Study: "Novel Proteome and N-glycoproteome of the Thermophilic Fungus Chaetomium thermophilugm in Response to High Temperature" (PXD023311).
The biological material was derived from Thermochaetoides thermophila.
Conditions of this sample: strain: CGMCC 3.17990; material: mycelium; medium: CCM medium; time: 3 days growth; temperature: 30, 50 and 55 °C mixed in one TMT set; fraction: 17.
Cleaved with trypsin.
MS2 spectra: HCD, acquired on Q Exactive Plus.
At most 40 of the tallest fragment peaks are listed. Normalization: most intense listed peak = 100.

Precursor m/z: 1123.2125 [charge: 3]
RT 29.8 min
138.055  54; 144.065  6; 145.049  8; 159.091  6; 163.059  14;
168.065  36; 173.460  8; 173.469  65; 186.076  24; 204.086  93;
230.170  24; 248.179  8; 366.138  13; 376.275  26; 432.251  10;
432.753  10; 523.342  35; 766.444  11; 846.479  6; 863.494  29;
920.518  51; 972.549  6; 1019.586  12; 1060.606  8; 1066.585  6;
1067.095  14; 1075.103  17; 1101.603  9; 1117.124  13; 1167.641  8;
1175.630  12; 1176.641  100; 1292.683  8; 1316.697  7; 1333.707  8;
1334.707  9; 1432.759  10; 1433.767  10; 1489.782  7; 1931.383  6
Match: (tmt)-VSN(HexNAc2Hex5)ITIDSAVGPGWFK(tmt) isolated at M+2
Certainty: 0.90
Modifications: a TMT 6/10/11-plex tag on the N-terminus, an N-glycan of composition HexNAc2Hex5 on N3 and a TMT 6/10/11-plex tag on K16
Monoisotopic mass: 3364.6214 Da
Intensity explained: 71%
Cleavages seen: 8 of 15
Protein match: lytic cellulose monooxygenase (C4-dehydrogenating) (CTHT_0031380, G0S4L0)
Position in protein: 115-130
Taxon: Chaetomium thermophilum
Order taken from the database: V1-I6, S8-A9, G13-W14
Peak assignments: 138.055 is oxonium HexNAc fragment, 144.065 is oxonium HexNAc fragment, 159.091 is W immonium, 168.065 is oxonium HexNAc-2H2O, 186.076 is oxonium HexNAc-H2O, 204.086 is oxonium HexNAc, 230.170 is tag ion, 366.138 is oxonium HexHexNAc, 376.275 is y1, 432.251 is y5^2, 432.753 is y5^2 M+1, 523.342 is y2, 766.444 is y4, 863.494 is y5, 920.518 is y6, 972.549 is b7, 1019.586 is y7, 1075.103 is Y0^2, 1176.641 is Y1^2, 1292.683 is y10, 1489.782 is y12-NH3